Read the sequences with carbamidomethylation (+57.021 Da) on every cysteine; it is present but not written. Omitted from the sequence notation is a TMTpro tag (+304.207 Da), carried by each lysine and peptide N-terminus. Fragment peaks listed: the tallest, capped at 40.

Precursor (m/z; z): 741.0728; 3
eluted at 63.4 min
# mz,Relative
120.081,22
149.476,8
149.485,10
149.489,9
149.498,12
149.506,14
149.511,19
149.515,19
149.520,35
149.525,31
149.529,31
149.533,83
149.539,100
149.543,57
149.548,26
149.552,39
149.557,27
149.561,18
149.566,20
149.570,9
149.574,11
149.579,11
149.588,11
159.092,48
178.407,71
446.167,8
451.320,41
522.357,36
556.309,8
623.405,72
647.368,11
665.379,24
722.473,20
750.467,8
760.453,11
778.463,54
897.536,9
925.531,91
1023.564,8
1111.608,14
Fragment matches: y1 (451.320), y2 (522.357), y3 (623.405), y4 (722.473), y7 (1023.564), b4 (665.379), b5 (778.463), b6 (925.531), b7 (1111.608), b4-H2O (647.368), b5-H2O (760.453), a5 (750.467), a6 (897.536), WSGD internal (446.167), imm. F (120.081), imm. W (159.092)
Top hit: SVSSLFWSGDEVTAK
Match confidence: almost certain, 99%
Competing matches: none in contention
Elemental formula: C88[13C]14H159N19[15N]4O31 | Calculated monoisotopic mass: 2220.1923 Da | Error: +1.9 ppm | Share of listed intensity explained: 41% | Bond coverage: 9 of 14 | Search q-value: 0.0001 | Protein: G-protein coupled receptor-associated sorting protein 1 (GPRASP1, Q5JY77) | Organism: Homo sapiens | Observed mass: 2220.197 Da | Order not fixed by the main ion series: S1-S4, G9-E11

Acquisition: Sample origin: Homo sapiens. The study tests whether degrading MDM2 (KTX-049, KT-253) activates p53 more potently than inhibiting it (DS-3032) in Merkel cell carcinoma. In this dataset, virus-positive MCC cell lines MKL-1 and WaGa were treated in triplicate with DMSO, KTX-049 or DS-3032 for 1 or 24 h. Their proteomes were profiled by TMT multiplexing, with each run being one fraction of a cell-line plex. Proteolytic enzyme: trypsin. Measured on Orbitrap Fusion Lumos (HCD).